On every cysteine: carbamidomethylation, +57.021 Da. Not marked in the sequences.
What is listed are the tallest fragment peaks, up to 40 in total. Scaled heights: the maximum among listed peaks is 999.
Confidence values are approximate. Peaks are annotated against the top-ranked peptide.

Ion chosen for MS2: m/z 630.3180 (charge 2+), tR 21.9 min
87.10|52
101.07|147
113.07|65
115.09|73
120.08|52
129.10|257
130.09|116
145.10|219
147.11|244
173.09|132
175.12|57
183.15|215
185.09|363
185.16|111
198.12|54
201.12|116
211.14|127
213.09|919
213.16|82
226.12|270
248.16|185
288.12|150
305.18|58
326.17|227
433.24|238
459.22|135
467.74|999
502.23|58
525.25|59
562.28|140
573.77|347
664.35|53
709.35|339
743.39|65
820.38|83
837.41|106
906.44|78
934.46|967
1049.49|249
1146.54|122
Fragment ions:
147.11: y1
248.16: y2
433.24: y4
562.28: y5
709.35: y6
837.41: y7
934.46: y8
467.74: y8++
1049.49: y9
525.25: y9++
1146.54: y10
573.77: y10++
211.14: b2
326.17: b3
129.10: y1-H2O
130.09: y1-NH3
820.38: y7-NH3
459.22: y8-NH3++
183.15: a2
185.09: internal PD-CO
198.12: internal PQ-CO
213.09: internal PD
226.12: internal PQ
502.23: internal PQFE
101.07: immonium Q
120.08: immonium F
Candidate peptides:
- IPDPQFEGQTK (very strong, 99%)
Modifications: none; Molecular formula: C56H86N14O19; Monoisotopic mass: 1258.6194 Da; Precursor mass error: +1.7 ppm; Backbone bonds with an ion: 9 of 10; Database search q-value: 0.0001; From protein: DNA gyrase subunit B (gyrB, A3DHZ9); Residues: 333-343; Species: Acetivibrio thermocellus; Stretches of unproven order: G8-Q9

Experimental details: Experimental condition: organism: SEM1b microbial consortium (Ruminiclostridium thermocellum, Coprothermobacter proteolyticus, Methanothermobacter thermautotrophicus and others); material: cells from culture; medium: spruce cellulose medium; time: 23 h. Digestion: trypsin. MS2 spectra: HCD, acquired on Q Exactive.